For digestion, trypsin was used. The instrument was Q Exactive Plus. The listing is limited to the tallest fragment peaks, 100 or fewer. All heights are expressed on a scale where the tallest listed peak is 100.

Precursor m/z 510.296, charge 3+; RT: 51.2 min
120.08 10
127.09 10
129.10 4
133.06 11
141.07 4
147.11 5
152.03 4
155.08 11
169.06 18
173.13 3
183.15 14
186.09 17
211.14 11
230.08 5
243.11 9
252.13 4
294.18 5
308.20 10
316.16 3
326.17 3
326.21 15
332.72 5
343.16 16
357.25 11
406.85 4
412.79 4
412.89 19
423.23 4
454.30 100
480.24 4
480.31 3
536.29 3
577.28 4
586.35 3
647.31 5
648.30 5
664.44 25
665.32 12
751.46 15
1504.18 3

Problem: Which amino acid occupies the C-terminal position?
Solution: The residue is lysine (K).

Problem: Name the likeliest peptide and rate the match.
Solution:
- GQGPPVELSPLPPLK, 99%

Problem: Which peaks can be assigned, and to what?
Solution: int(GP-28) = 127.09 | y1-18 = 129.10 | y1 = 147.11 | int(GP) = 155.08 | b2-17 = 169.06 | int(PL-28) = 183.15 | b2 = 186.09 | int(PL) = 211.14 | b3 = 243.11 | int(GPP) = 252.13 | int(PPV) = 294.18 | int(PLP) = 308.20 | int(PVE) = 326.17 | y6^2+ = 332.72 | y3 = 357.25 | int(PPVE) = 423.23 | y4 = 454.30 | y11-18^2+ = 586.35 | b7-18 = 647.31 | b7-17 = 648.30 | y6 = 664.44 | b7 = 665.32 | y7 = 751.46

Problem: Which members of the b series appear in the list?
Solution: b2, b3 and b7.

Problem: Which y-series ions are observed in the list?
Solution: y1, y3, y4, y6 and y7.

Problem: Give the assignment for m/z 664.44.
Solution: m/z 664.44 is labelled y6, which refers to the last 6 residues (PLPPLK), charge 1+.

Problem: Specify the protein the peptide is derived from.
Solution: Serine/threonine protein phosphatase 2A regulatory subunit (ppp2r5b.L, Q6DFL3), residues 35 to 49.